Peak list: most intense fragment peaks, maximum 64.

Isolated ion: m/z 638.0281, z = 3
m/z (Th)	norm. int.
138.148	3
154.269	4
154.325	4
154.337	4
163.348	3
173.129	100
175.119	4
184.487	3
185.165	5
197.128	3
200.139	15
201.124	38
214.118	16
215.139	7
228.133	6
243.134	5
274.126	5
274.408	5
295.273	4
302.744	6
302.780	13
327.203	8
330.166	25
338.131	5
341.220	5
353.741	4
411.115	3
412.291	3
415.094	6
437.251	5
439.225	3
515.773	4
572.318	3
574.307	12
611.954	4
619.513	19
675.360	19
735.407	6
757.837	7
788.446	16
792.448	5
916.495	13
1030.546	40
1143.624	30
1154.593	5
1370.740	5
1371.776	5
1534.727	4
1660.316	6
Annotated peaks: 173.129 a2, 1030.546 y8, 201.124 b2, 1143.624 y9, 330.166 b3, 675.360 y5, 214.118 internal VN, 788.446 y6, 200.139 internal NI-CO, 916.495 y7, 574.307 y4, 327.203 internal LVN, 215.139 internal LT, 735.407 y12^2, 228.133 internal NI, 1370.740 y11, 341.220 internal NII, 243.134 internal LE, 437.251 y3, 515.773 y8^2, 175.119 y1, 197.128 internal LT-H2O, 572.318 y9^2
Putative IDs:
1) SLELVNIINQLTHYVR: 0.99
Formula: C86H142N24O25
Precursor error: +2.4 ppm
Matched intensity: 74%
Cleavages seen: 12 of 15
Precursor neutral mass: 1911.062 Da
Specificity: one end was not made by the enzyme
Order not fixed by the main ion series: S1-L2, N6-I7, Y14-V15

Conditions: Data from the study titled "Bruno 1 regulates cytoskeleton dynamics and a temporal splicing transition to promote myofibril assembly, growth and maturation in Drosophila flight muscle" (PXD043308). Source species: Drosophila melanogaster. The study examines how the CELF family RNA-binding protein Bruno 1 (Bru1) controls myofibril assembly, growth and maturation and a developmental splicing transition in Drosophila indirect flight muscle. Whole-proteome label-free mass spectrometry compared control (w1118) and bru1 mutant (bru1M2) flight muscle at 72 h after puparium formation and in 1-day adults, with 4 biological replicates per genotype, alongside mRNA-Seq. Recorded for this sample: material: flight muscle. Digest: trypsin. Fragment spectra were generated by HCD and measured on Q Exactive HF.